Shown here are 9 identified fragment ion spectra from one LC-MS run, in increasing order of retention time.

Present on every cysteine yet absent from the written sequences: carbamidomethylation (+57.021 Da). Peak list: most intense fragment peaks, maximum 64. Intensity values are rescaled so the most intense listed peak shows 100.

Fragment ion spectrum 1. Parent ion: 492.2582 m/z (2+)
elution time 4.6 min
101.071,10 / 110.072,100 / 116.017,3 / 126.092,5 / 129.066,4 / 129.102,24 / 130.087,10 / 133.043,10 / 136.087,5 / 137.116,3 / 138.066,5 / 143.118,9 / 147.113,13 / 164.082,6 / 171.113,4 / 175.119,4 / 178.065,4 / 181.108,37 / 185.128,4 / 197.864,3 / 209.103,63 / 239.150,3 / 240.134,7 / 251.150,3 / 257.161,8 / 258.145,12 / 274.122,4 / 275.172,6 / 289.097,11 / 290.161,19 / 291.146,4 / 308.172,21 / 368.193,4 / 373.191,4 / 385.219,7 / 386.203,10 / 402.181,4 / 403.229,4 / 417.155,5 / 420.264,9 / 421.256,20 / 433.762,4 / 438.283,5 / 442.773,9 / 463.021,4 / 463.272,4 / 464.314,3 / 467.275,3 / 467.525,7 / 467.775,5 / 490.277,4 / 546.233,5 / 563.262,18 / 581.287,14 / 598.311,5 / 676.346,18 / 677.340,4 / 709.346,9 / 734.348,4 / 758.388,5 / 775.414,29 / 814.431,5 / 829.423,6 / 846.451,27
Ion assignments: [(147.113, "y1+ +K"), (275.172, "y2+ +Q"), (403.229, "y3+ +Q"), (563.262, "y4+ +C"), (676.346, "y5+ +L"), (775.414, "y6+ +V"), (846.451, "y7+ +A"), (209.103, "b2+ +HA"), (308.172, "b3+ +V"), (421.256, "b4+ +L"), (581.287, "b5+ +C"), (291.146, "b5++"), (709.346, "b6+ +Q"), (129.102, "y1-H2O+"), (130.087, "y1-NH3+"), (257.161, "y2-H2O+"), (258.145, "y2-NH3+"), (385.219, "y3-H2O+"), (386.203, "y3-NH3+"), (546.233, "y4-NH3+"), (758.388, "y6-NH3+"), (829.423, "y7-NH3+"), (290.161, "b3-H2O+"), (181.108, "a2+"), (143.118, "AV-CO internal"), (171.113, "AV internal"), (274.122, "LC internal"), (289.097, "CQ internal"), (373.191, "VLC internal"), (402.181, "LCQ internal"), (417.155, "CQQ internal"), (101.071, "Imm-Q"), (110.072, "Imm-H"), (133.043, "Imm-C(cam)")]
Candidate: HAVLCQQK (prob. 0.99)
Mods: only the fixed ones
Protein match: Tetratricopeptide repeat protein 17 (TTC17, Q96AE7)
Residues: 336-343
Taxon: Homo sapiens
Measured neutral mass: 982.502 Da

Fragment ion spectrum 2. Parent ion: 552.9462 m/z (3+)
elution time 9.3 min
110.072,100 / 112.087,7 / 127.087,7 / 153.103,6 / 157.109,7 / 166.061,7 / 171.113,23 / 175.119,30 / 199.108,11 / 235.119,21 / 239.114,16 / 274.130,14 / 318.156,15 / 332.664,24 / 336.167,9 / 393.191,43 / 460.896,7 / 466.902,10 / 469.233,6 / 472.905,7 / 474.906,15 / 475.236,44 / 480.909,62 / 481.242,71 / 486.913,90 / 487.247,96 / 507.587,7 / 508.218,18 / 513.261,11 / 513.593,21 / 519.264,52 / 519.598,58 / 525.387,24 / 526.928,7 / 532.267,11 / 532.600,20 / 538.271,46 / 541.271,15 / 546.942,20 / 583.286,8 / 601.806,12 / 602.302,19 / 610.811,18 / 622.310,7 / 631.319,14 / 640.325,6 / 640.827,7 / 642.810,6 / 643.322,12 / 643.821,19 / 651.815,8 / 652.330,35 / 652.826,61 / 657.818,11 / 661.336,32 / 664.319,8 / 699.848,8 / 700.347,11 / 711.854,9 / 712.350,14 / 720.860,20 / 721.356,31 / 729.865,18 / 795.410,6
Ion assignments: [(175.119, "y1+ +R"), (393.191, "y3+ +SM"), (508.218, "y4+ +D"), (664.319, "y5+ +R"), (332.664, "y5++"), (610.811, "y10++"), (661.336, "y11++ +T"), (729.865, "y12++ +H"), (486.913, "y12+++"), (519.264, "y13+++ +P"), (199.108, "b2+ +TP"), (336.167, "b3+ +H"), (157.109, "y1-H2O+"), (601.806, "y10-H2O++"), (602.302, "y10-NH3++"), (652.330, "y11-H2O++"), (652.826, "y11-NH3++"), (720.860, "y12-H2O++"), (721.356, "y12-NH3++"), (318.156, "b3-H2O+"), (171.113, "a2+"), (546.942, "p-H2O+++"), (110.072, "Imm-H"), (112.087, "Imm-R-NH3"), (487.247, "y12+++ iso1"), (519.598, "y13+++ iso1")]
Candidate: TPHTATLRDRDSMR (prob. 0.99)
Mods: none
Protein match: Glycine--tRNA ligase (GARS1, P41250)
Residues: 680-693
Taxon: Homo sapiens
Measured neutral mass: 1655.817 Da

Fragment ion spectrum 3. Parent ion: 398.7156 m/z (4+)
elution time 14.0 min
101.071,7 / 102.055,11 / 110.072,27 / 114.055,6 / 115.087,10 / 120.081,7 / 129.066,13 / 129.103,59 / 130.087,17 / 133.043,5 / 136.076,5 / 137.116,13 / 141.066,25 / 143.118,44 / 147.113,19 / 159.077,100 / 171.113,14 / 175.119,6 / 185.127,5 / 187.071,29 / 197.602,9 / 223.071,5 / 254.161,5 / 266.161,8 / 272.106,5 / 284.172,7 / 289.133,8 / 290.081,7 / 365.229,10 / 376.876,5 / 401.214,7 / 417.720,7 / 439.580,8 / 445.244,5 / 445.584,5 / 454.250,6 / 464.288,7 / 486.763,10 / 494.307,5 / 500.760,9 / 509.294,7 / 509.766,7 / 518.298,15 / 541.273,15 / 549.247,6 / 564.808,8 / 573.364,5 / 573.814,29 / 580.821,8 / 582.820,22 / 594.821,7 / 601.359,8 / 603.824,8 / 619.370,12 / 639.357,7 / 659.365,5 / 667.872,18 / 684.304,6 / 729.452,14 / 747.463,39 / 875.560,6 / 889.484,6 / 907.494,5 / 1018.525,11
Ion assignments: [(147.113, "y1+ +K"), (284.172, "y2+ +H"), (494.307, "y4+ +PL"), (747.463, "y6+ +PR"), (875.560, "y7+ +K"), (518.298, "y8++ +C"), (582.820, "y9++ +E"), (639.357, "y10++ +L"), (667.872, "y11++ +G"), (445.584, "y11+++"), (187.071, "b2+ +DA"), (129.103, "y1-H2O+"), (130.087, "y1-NH3+"), (266.161, "y2-H2O+"), (573.814, "y9-H2O++"), (659.365, "y11-NH3++"), (159.077, "a2+"), (101.071, "AG-CO internal"), (129.066, "AG internal"), (143.118, "GL-CO internal"), (171.113, "GL internal"), (254.161, "PR internal"), (289.133, "CK internal"), (290.081, "EC internal"), (601.359, "PRPLH internal"), (102.055, "Imm-E"), (110.072, "Imm-H"), (133.043, "Imm-C(cam)")]
Candidate: DAAGLECKPRPLHK (prob. 0.99)
Mods: only the fixed ones
Protein match: Serrate RNA effector molecule homolog (SRRT, Q9BXP5)
Residues: 406-419
Taxon: Homo sapiens
Measured neutral mass: 1590.833 Da

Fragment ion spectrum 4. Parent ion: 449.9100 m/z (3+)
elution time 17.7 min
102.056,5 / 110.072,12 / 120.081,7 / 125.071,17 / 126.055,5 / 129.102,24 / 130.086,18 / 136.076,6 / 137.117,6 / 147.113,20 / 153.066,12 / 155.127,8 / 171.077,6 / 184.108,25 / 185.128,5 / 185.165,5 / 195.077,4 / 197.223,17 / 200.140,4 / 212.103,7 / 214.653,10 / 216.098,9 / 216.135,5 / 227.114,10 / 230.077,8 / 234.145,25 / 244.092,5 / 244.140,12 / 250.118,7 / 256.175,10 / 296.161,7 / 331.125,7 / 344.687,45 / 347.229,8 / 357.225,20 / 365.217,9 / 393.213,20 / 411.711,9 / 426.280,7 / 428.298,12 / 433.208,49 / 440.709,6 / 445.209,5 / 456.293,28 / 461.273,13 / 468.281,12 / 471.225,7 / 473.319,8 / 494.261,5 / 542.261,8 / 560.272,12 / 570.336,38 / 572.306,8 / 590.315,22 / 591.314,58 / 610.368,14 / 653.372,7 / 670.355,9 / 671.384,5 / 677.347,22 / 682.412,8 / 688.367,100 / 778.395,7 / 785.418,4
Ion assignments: [(147.113, "y1+ +K"), (234.145, "y2+ +S"), (347.229, "y3+ +L"), (461.273, "y4+ +N"), (590.315, "y5+ +E"), (677.347, "y6+ +S"), (778.395, "y7+ +T"), (244.140, "b2+ +SR"), (357.225, "b3+ +L"), (456.293, "b4+ +V"), (570.336, "b5+ +N"), (671.384, "b6+ +T"), (129.102, "y1-H2O+"), (130.086, "y1-NH3+"), (216.135, "y2-H2O+"), (572.306, "y5-H2O+"), (227.114, "b2-NH3+"), (653.372, "b6-H2O+"), (428.298, "a4+"), (331.125, "SEN internal"), (102.056, "Imm-E")]
Candidate: SRLVNTSENLSK (prob. 0.90)
Mods: none
Protein match: Vesicle transport through interaction with t-SNAREs homolog 1B (VTI1B, Q9UEU0)
Residues: 179-190
Taxon: Homo sapiens
Measured neutral mass: 1346.708 Da

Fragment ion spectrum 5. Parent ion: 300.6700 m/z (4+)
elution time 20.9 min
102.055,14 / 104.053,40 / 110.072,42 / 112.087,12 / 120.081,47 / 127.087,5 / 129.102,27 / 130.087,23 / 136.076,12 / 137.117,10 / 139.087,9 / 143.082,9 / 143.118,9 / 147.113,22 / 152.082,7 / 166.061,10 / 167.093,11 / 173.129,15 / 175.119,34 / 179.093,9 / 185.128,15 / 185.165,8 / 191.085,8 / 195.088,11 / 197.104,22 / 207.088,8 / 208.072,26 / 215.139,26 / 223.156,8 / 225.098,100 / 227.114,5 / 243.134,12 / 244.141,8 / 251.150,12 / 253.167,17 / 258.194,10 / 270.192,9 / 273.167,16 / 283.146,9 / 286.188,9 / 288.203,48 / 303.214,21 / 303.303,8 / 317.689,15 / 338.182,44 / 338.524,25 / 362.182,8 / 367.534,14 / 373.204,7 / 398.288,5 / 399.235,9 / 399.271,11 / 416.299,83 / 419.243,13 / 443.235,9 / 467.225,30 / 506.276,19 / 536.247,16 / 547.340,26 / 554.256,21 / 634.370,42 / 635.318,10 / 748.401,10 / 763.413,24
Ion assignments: [(147.113, "y1+ +K"), (303.214, "y2+ +R"), (416.299, "y3+ +L"), (547.340, "y4+ +M"), (634.370, "y5+ +S"), (317.689, "y5++"), (763.413, "y6+ +E"), (338.524, "y8+++ +HL"), (367.534, "y9+++ +S"), (129.102, "y1-H2O+"), (130.087, "y1-NH3+"), (286.188, "y2-NH3+"), (398.288, "y3-H2O+"), (399.271, "y3-NH3+"), (373.204, "y6-H2O++"), (419.243, "b4-H2O+"), (635.318, "b6-H2O+"), (338.182, "SHL internal"), (467.225, "SHLE internal"), (102.055, "Imm-E"), (104.053, "Imm-M"), (110.072, "Imm-H"), (112.087, "Imm-R-NH3")]
Candidate: VSHLESMLRK (prob. 0.99)
Mods: none
Protein match: Signal-induced proliferation-associated protein 1 (SIPA1, Q96FS4)
Residues: 978-987
Taxon: Homo sapiens
Measured neutral mass: 1198.651 Da

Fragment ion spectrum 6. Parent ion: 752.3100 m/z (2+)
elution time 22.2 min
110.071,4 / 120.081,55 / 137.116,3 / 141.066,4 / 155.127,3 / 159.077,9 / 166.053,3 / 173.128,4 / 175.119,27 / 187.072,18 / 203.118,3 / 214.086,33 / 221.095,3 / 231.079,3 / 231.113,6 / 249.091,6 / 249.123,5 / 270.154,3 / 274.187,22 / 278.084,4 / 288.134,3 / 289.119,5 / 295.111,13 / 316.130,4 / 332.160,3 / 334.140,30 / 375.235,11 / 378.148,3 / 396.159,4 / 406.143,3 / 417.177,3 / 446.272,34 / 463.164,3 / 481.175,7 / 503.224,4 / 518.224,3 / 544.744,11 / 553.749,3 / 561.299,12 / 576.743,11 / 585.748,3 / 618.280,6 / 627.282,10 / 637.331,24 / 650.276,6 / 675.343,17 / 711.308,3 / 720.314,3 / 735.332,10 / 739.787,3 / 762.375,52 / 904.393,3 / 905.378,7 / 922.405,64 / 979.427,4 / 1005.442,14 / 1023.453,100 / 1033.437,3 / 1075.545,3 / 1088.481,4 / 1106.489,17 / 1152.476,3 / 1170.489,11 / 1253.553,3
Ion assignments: [(175.119, "y1+ +R"), (274.187, "y2+ +V"), (375.235, "y3+ +T"), (446.272, "y4+ +A"), (561.299, "y5+ +D"), (675.343, "y6+ +N"), (762.375, "y7+ +S"), (922.405, "y8+ +C"), (1023.453, "y9+ +T"), (1170.489, "y10+ +M(ox)"), (585.748, "y10++"), (187.072, "b2+ +GE"), (334.140, "b3+ +F"), (481.175, "b4+ +M(ox)"), (904.393, "y8-H2O+"), (905.378, "y8-NH3+"), (1005.442, "y9-H2O+"), (503.224, "y9-H2O++"), (1106.489, "y10-CH4SO+"), (1152.476, "y10-H2O+"), (553.749, "y10-CH4SO++"), (576.743, "y10-H2O++"), (1253.553, "y11-CH4SO+"), (650.276, "y11-H2O++"), (316.130, "b3-H2O+"), (417.177, "b4-CH4SO+"), (463.164, "b4-H2O+"), (518.224, "b5-CH4SO+"), (159.077, "a2+"), (720.314, "p-CH4SO++"), (221.095, "M(ox)T-CO internal"), (231.079, "M(ox)T-H2O internal"), (249.091, "M(ox)T internal"), (295.111, "FM(ox) internal"), (378.148, "FM(ox)T-H2O internal"), (396.159, "FM(ox)T internal"), (120.081, "Imm-F")]
Candidate: GEFM(ox)TCSNDATVR (prob. 0.90)
Mods: oxidation on M4
Protein match: WD repeat-containing protein 70 (WDR70, Q9NW82)
Residues: 297-309
Taxon: Homo sapiens
Measured neutral mass: 1502.605 Da

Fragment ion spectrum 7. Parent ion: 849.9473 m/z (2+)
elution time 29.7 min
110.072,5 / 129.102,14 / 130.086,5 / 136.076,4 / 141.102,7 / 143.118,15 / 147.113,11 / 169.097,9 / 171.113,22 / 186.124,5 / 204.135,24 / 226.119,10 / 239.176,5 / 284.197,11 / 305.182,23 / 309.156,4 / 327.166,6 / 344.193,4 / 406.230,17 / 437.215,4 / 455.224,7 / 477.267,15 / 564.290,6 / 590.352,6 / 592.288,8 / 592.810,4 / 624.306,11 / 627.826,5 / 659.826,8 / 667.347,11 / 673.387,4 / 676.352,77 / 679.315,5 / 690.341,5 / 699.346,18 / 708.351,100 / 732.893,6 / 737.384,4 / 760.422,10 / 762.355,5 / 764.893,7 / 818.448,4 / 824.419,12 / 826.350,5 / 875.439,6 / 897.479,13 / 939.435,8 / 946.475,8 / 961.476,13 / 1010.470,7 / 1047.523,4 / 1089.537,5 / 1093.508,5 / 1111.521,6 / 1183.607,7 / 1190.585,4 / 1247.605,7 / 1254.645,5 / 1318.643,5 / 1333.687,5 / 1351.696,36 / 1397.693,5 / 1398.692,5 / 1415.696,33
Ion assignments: [(147.113, "y1+ +K"), (204.135, "y2+ +G"), (305.182, "y3+ +T"), (406.230, "y4+ +T"), (477.267, "y5+ +A"), (590.352, "y6+ +I"), (737.384, "y7+ +M(ox)"), (824.419, "y8+ +S"), (961.476, "y9+ +H"), (1089.537, "y10+ +Q"), (1190.585, "y11+ +T"), (1247.605, "y12+ +G"), (624.306, "y12++"), (1318.643, "y13+ +A"), (659.826, "y13++"), (1415.696, "y14+ +P"), (708.351, "y14++"), (764.893, "y15++ +I"), (171.113, "b2+ +GL"), (284.197, "b3+ +I"), (129.102, "y1-H2O+"), (130.086, "y1-NH3+"), (186.124, "y2-H2O+"), (673.387, "y7-CH4SO+"), (760.422, "y8-CH4SO+"), (897.479, "y9-CH4SO+"), (1183.607, "y12-CH4SO+"), (1254.645, "y13-CH4SO+"), (627.826, "y13-CH4SO++"), (1351.696, "y14-CH4SO+"), (1397.693, "y14-H2O+"), (676.352, "y14-CH4SO++"), (699.346, "y14-H2O++"), (732.893, "y15-CH4SO++"), (143.118, "a2+"), (141.102, "PA-CO internal"), (169.097, "PA internal"), (226.119, "PAG internal"), (327.166, "PAGT internal"), (455.224, "PAGTQ internal"), (592.288, "PAGTQH internal"), (110.072, "Imm-H"), (1398.692, "y14-H2O+ iso1")]
Candidate: GLIPAGTQHSM(ox)IATTGK (prob. 0.99)
Mods: oxidation on M11
Protein match: Protein PRRC2C (PRRC2C, Q9Y520)
Residues: 2638-2654
Taxon: Homo sapiens
Measured neutral mass: 1697.880 Da

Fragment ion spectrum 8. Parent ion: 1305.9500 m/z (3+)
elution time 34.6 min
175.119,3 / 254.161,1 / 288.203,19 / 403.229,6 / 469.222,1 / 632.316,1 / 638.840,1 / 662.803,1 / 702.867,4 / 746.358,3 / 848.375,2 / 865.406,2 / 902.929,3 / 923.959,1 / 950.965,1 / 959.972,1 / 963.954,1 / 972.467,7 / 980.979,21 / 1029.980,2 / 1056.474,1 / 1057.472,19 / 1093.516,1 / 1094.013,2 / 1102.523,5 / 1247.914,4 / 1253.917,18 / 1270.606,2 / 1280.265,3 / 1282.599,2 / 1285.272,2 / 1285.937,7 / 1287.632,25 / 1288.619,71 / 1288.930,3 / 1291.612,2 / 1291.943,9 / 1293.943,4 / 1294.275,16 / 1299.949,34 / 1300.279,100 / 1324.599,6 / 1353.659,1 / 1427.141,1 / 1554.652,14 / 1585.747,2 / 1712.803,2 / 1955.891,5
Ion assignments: [(175.119, "y1+ +R"), (469.222, "y3+ +MY"), (638.840, "y10++"), (702.867, "y11++ +Q"), (923.959, "y16++"), (980.979, "y17++ +N"), (1102.523, "y20++ +GAD"), (1585.747, "y29++"), (1253.917, "y34+++"), (254.161, "b2+ +RP"), (632.316, "b5+ +QYS"), (746.358, "b6+ +N"), (1353.659, "b12+"), (1712.803, "b15+ +VME"), (1955.891, "b18+ +GAD"), (1427.141, "b27++"), (972.467, "y17-NH3++"), (1029.980, "y18-NH3++"), (1093.516, "y20-H2O++"), (1094.013, "y20-NH3++"), (1299.949, "p-H2O+++"), (1300.279, "p-NH3+++")]
Candidate: RPQYSNPPVQGEVMEGADNQGAGEQGRPVRQNMYR (prob. 0.90)
Mods: none
Protein match: Y-box-binding protein 1 (YBX1, P67809)
Residues: 205-239
Taxon: Homo sapiens
Measured neutral mass: 3914.828 Da

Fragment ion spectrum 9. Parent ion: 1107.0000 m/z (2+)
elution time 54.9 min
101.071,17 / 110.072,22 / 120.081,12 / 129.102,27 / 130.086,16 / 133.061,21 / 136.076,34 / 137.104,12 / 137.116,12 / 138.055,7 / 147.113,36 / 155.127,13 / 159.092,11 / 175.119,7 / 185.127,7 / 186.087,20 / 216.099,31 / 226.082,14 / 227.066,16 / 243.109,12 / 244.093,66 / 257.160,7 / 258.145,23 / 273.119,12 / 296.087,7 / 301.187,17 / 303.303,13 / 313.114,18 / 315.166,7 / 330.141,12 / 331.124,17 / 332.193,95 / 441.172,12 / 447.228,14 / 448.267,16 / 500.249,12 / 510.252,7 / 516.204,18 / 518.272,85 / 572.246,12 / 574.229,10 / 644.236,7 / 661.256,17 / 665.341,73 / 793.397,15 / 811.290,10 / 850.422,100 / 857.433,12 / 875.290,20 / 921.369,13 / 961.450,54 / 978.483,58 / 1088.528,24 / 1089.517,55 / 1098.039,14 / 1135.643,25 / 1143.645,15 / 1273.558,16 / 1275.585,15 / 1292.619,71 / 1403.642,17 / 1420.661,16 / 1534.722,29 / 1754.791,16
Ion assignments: [(147.113, "y1+ +K"), (332.193, "y3+ +GQ"), (518.272, "y4+ +W"), (665.341, "y5+ +F"), (793.397, "y6+ +Q"), (850.422, "y7+ +G"), (978.483, "y8+ +Q"), (1292.619, "y10+ +WQ"), (1534.722, "y12+ +NQ"), (1754.791, "y14+ +GY"), (244.093, "b2+ +N(deam)Q"), (331.124, "b3+ +S"), (516.204, "b5+ +QG"), (921.369, "b8+ +YNQ"), (129.102, "y1-H2O+"), (130.086, "y1-NH3+"), (257.160, "y2-H2O+"), (258.145, "y2-NH3+"), (315.166, "y3-NH3+"), (961.450, "y8-NH3+"), (1089.517, "y9-NH3+"), (1275.585, "y10-NH3+"), (1403.642, "y11-NH3+"), (226.082, "b2-H2O+"), (227.066, "b2-NH3+"), (313.114, "b3-H2O+"), (441.172, "b4-H2O+"), (661.256, "b6-H2O+"), (216.099, "a2+"), (186.087, "QG internal"), (243.109, "NQ internal"), (273.119, "SQG internal"), (101.071, "Imm-Q"), (120.081, "Imm-F"), (136.076, "Imm-Y"), (159.092, "Imm-W")]
Candidate: N(deam)QSQGYNQWQQGQFWGQK (prob. 0.95)
Mods: deamidation on N1
Protein match: Heterogeneous nuclear ribonucleoprotein U (HNRNPU, Q00839)
Residues: 797-814
Taxon: Homo sapiens
Measured neutral mass: 2211.985 Da

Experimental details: The sample comes from Homo sapiens. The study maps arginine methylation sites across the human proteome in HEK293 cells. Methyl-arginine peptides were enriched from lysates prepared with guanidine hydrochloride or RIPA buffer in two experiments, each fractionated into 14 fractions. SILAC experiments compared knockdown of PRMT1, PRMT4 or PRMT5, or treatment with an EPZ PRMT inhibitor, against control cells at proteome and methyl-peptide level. Sample details: strain: HEK293; material: cells; extract: total proteome; method: SILAC labelling; fraction: 11. The enzyme used for digestion was trypsin. Note that fragmentation was by HCD.